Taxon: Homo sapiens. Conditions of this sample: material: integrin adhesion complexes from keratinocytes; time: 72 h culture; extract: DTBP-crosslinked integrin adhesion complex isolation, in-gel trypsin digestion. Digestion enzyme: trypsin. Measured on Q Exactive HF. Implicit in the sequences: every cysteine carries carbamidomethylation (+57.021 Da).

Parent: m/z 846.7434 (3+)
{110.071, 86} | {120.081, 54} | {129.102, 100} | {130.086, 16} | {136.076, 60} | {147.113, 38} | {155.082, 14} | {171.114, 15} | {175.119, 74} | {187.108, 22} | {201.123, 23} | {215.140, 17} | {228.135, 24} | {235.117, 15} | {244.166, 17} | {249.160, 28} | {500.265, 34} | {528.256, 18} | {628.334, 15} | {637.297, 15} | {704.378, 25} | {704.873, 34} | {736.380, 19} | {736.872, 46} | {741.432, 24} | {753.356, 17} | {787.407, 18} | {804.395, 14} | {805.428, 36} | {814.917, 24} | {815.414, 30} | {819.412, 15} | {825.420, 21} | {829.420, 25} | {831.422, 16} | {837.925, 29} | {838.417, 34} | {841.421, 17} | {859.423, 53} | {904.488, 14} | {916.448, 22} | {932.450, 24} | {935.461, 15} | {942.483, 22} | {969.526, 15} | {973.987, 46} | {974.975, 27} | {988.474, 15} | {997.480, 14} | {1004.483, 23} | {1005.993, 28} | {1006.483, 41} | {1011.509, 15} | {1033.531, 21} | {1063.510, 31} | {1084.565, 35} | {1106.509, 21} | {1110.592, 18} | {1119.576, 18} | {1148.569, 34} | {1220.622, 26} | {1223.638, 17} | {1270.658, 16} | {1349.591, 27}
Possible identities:
- IYNHPPHPTM[Oxidation]SVDEVLEM[Oxidation]LQR, 90%
Elemental formula: C110H172N30O35S2 | Calculated mass: 2537.2043 Da | Cleavages seen: 8 of 20 | Protein: CCR4-NOT transcription complex subunit 1 (CNOT1, A5YKK6) | Protein positions: 855-875 | Observed mass: 2537.208 Da | Residues the ladder does not order: I1-H4, P5-H7, P8-V12, L16-E17, M18-Q20
Assignments: imm. H = 110.07, imm. Y = 136.08, y1 = 175.12, a2 = 249.16, a4 = 500.27, b4 = 528.26, b11-H2O++ = 637.30, y6-CH4SO = 741.43, b13++ = 753.36, y6-H2O = 787.41, y6 = 805.43, b7-H2O = 841.42, b7 = 859.42, y7 = 904.49, y17-CH4SO++ = 973.99, b17++ = 988.47, y17-NH3++ = 997.48, y17++ = 1005.99, y8 = 1033.53, y9-CH4SO = 1084.57, y9 = 1148.57